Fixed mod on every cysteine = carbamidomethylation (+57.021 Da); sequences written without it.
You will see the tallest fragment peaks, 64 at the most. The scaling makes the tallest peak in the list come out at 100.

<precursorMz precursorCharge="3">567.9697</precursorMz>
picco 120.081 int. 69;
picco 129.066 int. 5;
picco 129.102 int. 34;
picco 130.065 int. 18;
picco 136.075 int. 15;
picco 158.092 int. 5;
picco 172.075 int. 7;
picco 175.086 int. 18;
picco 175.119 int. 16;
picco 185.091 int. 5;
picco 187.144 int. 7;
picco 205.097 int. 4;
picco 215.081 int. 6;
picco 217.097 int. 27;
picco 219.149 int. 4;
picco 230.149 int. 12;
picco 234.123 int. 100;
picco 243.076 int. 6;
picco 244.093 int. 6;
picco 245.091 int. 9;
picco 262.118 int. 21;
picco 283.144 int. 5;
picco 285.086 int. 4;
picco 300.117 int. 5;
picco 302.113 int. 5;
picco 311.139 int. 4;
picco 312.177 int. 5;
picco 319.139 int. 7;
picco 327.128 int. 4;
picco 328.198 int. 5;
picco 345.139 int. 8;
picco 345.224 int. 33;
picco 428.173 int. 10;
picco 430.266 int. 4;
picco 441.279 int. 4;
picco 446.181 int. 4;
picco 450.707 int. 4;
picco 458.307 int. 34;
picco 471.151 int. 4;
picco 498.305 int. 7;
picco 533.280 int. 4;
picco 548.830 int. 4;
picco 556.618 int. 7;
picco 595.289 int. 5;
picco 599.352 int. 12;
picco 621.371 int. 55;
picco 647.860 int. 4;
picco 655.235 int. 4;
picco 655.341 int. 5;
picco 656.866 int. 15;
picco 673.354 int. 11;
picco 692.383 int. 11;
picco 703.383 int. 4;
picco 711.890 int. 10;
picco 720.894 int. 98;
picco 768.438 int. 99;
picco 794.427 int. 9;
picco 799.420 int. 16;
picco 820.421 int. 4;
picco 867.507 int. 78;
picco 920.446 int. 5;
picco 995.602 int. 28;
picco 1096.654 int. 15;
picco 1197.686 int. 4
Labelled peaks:
mz,ion
120.081,F immonium
129.066,GA internal
136.075,Y immonium
158.092,y1-NH3
175.119,y1
205.097,FG internal
230.149,TK internal
234.123,a2
244.093,GAD internal
245.091,b2-NH3
262.118,b2
283.144,FY-CO internal
302.113,b3-NH3
311.139,FY internal
319.139,b3
328.198,y3-NH3
345.139,GADT internal
345.224,y3
430.266,TTKV internal
441.279,y4-NH3
458.307,y4
498.305,y8++
548.830,y9++
599.352,y10++
621.371,y5
647.860,y11-H2O++
656.866,y11++
692.383,y12++
711.890,y13-H2O++
720.894,y13++
768.438,y6
794.427,y14++
867.507,y7
995.602,y8
1096.654,y9
1197.686,y10
Putative peptide: NFGADTTKVFYIGLR (prob. 99%)
Molecular formula: C79H120N20O22
Monoisotopic mass: 1700.8886 Da
From protein: PITH domain-containing protein 1 (PITHD1, Q9GZP4)
Protein positions: 159-173
Observed mass: 1700.887 Da

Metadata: Species sampled: Homo sapiens. Proteins were digested with trypsin. Fragmentation type: HCD.